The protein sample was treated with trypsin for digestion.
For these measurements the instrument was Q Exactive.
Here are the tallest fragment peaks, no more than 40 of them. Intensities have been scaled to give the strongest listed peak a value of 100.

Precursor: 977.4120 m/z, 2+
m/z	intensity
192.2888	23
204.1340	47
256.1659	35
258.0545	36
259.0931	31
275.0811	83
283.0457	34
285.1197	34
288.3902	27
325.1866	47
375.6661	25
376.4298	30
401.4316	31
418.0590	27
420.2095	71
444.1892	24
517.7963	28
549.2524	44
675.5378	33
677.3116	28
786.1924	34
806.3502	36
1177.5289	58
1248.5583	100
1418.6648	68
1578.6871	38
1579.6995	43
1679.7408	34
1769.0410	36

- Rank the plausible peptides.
  NC[Carbamidomethyl]TC[Carbamidomethyl]GLAEELEQESEGK
Probability: 99%

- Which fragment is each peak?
  y2 at 204.1340; b2-NH3 at 258.0545; internal EE at 259.0931; b2 at 275.0811; y4 at 420.2095; y5 at 549.2524; y6 at 677.3116; y7 at 806.3502; y10 at 1177.5289; y11 at 1248.5583; y13 at 1418.6648; y14 at 1578.6871; y14 isotope at 1579.6995; y15 at 1679.7408

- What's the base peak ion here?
  For m/z 1248.5583, the assignment is y11: the last 11 residues (AEELEQESEGK), charge 1+.